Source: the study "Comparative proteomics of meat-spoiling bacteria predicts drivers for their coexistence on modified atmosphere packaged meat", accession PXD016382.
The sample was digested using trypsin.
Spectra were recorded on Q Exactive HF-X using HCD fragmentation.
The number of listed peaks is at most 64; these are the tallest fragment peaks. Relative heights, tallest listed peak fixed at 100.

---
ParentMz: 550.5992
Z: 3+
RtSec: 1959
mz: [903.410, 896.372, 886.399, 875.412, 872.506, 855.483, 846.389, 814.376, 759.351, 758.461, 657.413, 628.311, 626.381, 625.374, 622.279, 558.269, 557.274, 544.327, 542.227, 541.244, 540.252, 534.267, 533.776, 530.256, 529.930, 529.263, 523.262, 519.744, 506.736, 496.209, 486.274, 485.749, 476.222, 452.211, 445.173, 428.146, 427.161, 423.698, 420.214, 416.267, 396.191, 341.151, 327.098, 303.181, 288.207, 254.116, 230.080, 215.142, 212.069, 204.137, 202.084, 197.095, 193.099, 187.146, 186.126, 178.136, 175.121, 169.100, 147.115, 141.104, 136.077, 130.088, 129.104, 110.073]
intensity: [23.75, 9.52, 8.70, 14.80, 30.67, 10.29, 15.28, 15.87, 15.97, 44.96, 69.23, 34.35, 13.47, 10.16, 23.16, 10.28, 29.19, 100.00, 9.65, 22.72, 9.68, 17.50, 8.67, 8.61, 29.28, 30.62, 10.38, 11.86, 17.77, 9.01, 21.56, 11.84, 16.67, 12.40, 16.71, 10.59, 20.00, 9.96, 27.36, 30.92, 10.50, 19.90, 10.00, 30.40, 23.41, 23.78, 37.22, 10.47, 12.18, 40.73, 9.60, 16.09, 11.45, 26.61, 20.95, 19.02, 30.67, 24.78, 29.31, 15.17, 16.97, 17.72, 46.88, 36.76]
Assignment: REDGQLDHYELM[Oxidation]K
Match confidence: very likely, 90%
Modified residues: oxidation on M12 | Molecular formula: C69H108N20O25S | Backbone bonds with an ion: 4 of 12
Matched peaks: imm. H (110.07), y1-NH3 (130.09), imm. Y (136.08), y1 (147.12), b8^2 (476.22), b10^2 (622.28), b7 (814.38)